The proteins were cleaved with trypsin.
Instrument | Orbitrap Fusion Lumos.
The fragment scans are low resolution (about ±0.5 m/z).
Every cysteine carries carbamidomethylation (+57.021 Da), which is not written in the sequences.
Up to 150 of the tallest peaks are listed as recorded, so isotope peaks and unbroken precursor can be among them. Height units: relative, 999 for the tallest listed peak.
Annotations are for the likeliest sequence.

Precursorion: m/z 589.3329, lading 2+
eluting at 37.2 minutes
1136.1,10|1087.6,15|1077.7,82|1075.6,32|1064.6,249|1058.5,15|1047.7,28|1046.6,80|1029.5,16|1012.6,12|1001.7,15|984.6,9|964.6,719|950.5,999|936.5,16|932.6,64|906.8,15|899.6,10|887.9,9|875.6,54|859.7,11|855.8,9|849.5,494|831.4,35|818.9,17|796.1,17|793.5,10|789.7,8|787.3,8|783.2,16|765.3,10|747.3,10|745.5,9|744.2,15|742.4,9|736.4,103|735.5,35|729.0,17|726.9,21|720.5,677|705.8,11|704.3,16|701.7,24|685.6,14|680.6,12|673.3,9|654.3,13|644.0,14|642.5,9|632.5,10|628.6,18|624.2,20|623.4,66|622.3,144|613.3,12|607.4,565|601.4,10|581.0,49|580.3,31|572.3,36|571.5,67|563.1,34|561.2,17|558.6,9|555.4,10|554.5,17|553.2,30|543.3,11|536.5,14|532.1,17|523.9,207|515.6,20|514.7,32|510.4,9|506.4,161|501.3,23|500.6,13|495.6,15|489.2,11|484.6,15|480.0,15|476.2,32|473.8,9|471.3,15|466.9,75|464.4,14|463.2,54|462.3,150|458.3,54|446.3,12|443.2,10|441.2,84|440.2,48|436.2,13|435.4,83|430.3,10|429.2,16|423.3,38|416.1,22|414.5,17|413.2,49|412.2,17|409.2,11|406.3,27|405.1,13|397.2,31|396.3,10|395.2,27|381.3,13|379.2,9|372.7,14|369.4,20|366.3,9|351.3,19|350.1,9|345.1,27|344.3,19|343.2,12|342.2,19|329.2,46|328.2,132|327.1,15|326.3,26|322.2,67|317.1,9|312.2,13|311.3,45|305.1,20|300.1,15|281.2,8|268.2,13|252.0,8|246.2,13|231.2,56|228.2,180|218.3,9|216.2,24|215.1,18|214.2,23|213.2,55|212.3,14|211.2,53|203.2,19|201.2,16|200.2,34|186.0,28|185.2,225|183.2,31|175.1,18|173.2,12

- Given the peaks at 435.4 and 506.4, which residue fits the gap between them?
  The two peaks differ by 71.0; this matches alanine (A), residue mass 71.0.

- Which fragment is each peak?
  y8+ 950.5; y6+ 720.5; y5+ 607.4; y7+ 849.5; y9+ 1064.6; y9-H2O++ 523.9; b2+ 228.2; y4+ 506.4; b4-NH3+ 441.2; y3+ 435.4; y9-H2O+ 1046.6; y2+ 322.2; y8-H2O+ 932.6; b4+ 458.3; b2-NH3+ 211.2; b4-H2O+ 440.2; b3+ 329.2; b3-H2O+ 311.3; a2+ 200.2; y3+ M+1 436.2

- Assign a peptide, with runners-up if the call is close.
  1. LNTELTALFR (confidence 0.99)